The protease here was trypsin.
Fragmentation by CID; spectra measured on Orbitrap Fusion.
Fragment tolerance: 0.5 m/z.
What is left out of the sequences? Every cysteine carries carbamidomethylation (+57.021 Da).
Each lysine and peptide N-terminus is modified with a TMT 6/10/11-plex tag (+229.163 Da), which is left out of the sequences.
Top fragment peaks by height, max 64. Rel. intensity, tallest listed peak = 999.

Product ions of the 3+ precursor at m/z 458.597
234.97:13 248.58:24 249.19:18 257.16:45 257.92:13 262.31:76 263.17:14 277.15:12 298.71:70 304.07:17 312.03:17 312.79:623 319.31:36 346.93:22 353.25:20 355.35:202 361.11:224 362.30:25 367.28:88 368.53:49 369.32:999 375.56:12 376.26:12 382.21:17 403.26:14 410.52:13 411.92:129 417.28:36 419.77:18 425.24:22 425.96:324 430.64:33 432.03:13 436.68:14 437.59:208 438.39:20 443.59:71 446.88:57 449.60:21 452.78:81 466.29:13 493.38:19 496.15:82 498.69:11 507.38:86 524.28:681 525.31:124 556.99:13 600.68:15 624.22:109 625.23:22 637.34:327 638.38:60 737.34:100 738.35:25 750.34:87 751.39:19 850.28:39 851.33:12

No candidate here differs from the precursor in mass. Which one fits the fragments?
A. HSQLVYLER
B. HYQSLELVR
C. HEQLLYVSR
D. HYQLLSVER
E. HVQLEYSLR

Answer: C

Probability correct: 99%
Marked peaks:
248.58	b2^2+
312.79	b3^2+
319.31	y5^2+
361.11	y3
362.30	y3 isotope
367.28	b1 or y6-NH3^2+
369.32	b4^2+
425.96	b5^2+
430.64	y7-H2O^2+
452.78	prec-H2O^3+
496.15	b2
507.38	b6^2+
524.28	y4
525.31	y4 isotope
624.22	b3
625.23	b3 isotope
637.34	y5
638.38	y5 isotope
737.34	b4
738.35	b4 isotope
750.34	y6
751.39	y6 isotope
850.28	b5
851.33	b5 isotope